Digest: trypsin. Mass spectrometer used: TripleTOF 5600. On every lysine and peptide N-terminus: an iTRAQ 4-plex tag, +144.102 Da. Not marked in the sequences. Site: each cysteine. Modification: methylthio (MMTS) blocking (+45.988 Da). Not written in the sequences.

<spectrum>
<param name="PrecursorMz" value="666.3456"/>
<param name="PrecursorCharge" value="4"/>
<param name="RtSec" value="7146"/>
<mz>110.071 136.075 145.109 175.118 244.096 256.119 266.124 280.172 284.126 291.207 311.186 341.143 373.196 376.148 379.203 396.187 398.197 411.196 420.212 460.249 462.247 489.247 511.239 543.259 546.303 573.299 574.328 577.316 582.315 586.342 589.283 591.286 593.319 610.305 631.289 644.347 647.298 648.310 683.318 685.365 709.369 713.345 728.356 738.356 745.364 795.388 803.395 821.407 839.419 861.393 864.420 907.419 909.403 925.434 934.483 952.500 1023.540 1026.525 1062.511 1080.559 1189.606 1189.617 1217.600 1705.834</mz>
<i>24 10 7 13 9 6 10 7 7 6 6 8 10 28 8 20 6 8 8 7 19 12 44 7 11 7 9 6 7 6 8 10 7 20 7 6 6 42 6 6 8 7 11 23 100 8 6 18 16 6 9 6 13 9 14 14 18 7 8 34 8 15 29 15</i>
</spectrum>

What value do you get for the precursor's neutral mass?
2661.353 Da, which is the difference m/z − 1.00728 multiplied by 4.

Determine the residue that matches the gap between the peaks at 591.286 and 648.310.
The distance between the peaks is 57.024, which fits the residue mass of glycine (G), 57.021.

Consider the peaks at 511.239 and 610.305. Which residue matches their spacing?
The spacing comes out at 99.066. That corresponds to valine (V), residue mass 99.068.

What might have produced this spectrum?
GHGDVQTLAGHLPYDLVPGEGMVR, very high, 99%

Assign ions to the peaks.
745.364 -> y7 | 511.239 -> b4 | 648.310 -> y6 | 1080.559 -> b10 | 1217.600 -> b11 | 376.148 -> int(PYD) | 110.071 -> immonium H | 738.356 -> b6 | 610.305 -> b5 | 462.247 -> y4 | 821.407 -> b7-H2O | 1023.540 -> b9 | 839.419 -> b7 | 1705.834 -> b15 | 1189.617 -> a11 | 952.500 -> b8 | 934.483 -> b8-H2O | 175.118 -> y1 | 136.075 -> immonium Y | 591.286 -> y5 | 266.124 -> int(AGH) | 341.143 -> int(PGEG) | 420.212 -> b7^2+ | 145.109 -> cleaved tag | 631.289 -> y6-NH3 | 256.119 -> b4^2+

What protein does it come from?
Chaperone protein HscA homolog (hscA, B5ENY5), residues 93 to 116.

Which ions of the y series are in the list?
y1, y4, y5, y6 and y7.

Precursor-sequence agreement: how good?
Calc. m/z 666.3437, error +2.9 ppm.